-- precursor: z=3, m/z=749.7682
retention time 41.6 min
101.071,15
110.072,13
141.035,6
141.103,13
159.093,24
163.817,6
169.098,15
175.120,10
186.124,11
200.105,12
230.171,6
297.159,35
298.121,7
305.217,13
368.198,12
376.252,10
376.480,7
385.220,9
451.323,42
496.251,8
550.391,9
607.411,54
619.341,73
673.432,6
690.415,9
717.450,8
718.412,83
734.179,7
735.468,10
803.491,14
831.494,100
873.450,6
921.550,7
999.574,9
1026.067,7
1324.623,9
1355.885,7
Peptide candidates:
* (+304.21)-AQDVLPAQAQWQGVK(+304.21) | very strong, 99%
PTMs: a TMTpro tag on the N-terminus and a TMTpro tag on K15 | Molecular formula: C89[13C]14H165N23[15N]4O28 | Monoisotopic mass: 2246.2668 Da | Share of listed intensity explained: 78% | Cleavages seen: 10 of 14 | Precursor neutral mass: 2246.283 Da | Order not shown by the fragments: Q2-D3, P6-A7, Q8-Q10
Fragment annotation: 451.32 y1, 550.39 y2, 607.41 y3, 735.47 y4, 921.55 y5, 376.25 b1, 619.34 b3, 718.41 b4, 831.49 b5, 999.57 b7, 690.42 a4, 141.10 internal PA-CO, 169.10 internal PA, 200.11 internal AQ, 297.16 internal PAQ, 496.25 internal PAQAQ, 101.07 imm(Q), 159.09 imm(W), 305.22 intact tag

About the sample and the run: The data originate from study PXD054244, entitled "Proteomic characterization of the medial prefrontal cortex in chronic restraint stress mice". Organism: Mus musculus. Medial prefrontal cortex lysed in SDS buffer with protease inhibitors, reduced with DTT, alkylated with iodoacetamide, acetone precipitated, digested, TMT labelled; LC-MS/MS on Orbitrap Fusion Lumos. Recorded for this sample: material: medial prefrontal cortex. The protease here was trypsin. Instrument = Orbitrap Fusion Lumos.